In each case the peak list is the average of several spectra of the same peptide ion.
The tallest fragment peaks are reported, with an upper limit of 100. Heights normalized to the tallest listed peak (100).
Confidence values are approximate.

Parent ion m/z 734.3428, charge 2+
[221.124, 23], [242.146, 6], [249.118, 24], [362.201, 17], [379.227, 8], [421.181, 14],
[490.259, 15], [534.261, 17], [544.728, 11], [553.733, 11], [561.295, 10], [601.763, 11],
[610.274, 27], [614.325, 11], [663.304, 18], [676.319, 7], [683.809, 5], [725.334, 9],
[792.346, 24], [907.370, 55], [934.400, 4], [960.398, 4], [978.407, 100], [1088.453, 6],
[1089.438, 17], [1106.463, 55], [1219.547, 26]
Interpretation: TFLQADEEIMDR
Estimated probability: 0.99
Cleavages seen: 9 of 11; Order not fixed by the main ion series: M10-R12
Ion assignments:
mz,ion
221.124,a2
242.146,LQ internal
249.118,b2
362.201,b3
421.181,y3
490.259,b4
534.261,y4
544.728,y9-H2O(2+)
553.733,y9(2+)
561.295,b5
601.763,y10-NH3(2+)
610.274,y10(2+)
663.304,y5
676.319,b6
683.809,y11(2+)
725.334,precursor-H2O(2+)
792.346,y6
907.370,y7
934.400,b8
960.398,y8-H2O
978.407,y8
1088.453,y9-H2O
1089.438,y9-NH3
1106.463,y9
1219.547,y10

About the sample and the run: Sample from Zea mays. Fragmentation by CID.